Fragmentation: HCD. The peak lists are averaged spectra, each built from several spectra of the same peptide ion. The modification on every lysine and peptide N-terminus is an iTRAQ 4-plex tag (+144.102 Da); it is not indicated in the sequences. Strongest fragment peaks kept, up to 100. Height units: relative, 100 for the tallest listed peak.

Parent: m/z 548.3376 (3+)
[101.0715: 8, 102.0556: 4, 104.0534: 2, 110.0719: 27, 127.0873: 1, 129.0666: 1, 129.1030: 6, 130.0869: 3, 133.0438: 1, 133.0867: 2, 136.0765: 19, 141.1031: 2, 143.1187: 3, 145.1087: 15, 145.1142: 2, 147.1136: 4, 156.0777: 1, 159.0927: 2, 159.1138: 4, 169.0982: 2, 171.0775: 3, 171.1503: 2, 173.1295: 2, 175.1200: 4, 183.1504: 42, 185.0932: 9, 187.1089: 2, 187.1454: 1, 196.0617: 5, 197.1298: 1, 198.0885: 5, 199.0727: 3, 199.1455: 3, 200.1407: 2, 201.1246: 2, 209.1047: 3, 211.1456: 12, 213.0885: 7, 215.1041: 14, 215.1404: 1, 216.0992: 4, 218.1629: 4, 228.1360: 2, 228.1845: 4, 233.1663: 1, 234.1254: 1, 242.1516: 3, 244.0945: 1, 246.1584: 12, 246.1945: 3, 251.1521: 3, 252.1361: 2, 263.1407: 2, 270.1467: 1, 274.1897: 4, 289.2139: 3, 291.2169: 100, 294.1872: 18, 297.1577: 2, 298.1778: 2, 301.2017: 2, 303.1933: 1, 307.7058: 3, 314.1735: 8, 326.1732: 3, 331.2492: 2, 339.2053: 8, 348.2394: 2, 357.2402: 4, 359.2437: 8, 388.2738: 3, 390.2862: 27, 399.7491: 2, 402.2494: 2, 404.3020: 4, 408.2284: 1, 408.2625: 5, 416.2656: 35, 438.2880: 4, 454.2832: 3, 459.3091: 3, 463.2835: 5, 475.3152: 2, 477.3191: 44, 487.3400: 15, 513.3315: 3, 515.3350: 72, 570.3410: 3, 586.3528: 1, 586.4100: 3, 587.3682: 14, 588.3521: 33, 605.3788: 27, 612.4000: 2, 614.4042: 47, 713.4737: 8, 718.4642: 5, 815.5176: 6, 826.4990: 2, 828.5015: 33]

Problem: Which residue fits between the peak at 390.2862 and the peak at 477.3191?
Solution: The spacing of 87.0329 matches serine (S), whose residue mass is 87.0320.

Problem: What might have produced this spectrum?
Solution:
1. TIGVVVDPIQSVK (0.99)

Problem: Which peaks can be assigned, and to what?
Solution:
- y(1), 291.2169
- b(4), 515.3350
- b(5), 614.4042
- y(3), 477.3191
- int PI-CO, 183.1504
- b(3), 416.2656
- y(4)-NH3, 588.3521
- b(7), 828.5015
- y(4), 605.3788
- y(2), 390.2862
- y(4)-H2O++, 294.1872
- a(4), 487.3400
- intact tag, 145.1087
- int VD, 215.1041
- y(4)-H2O, 587.3682
- int PI, 211.1456
- b(1), 246.1584
- int DP-CO, 185.0932
- b(2), 359.2437
- b(6), 713.4737
- int PIQ, 339.2053
- immonium Q, 101.0715
- int VVD, 314.1735
- int DP, 213.0885
- y(6), 815.5176
- y(5), 718.4642
- y(6)++, 408.2625
- int QS-H2O, 198.0885
- int QS, 216.0992
- a(1), 218.1629
- y(1)-NH3, 274.1897
- int SV-CO, 159.1138
- int DPI, 326.1732
- int IQ, 242.1516
- int VV, 199.1455
- a(3), 388.2738
- a(5), 586.4100
- y(3)-H2O, 459.3091
- int SV-H2O, 169.0982
- int SV, 187.1089
- int VV-CO, 171.1503
- y(6)-NH3++, 399.7491
- a(2), 331.2492
- y(4)++, 303.1933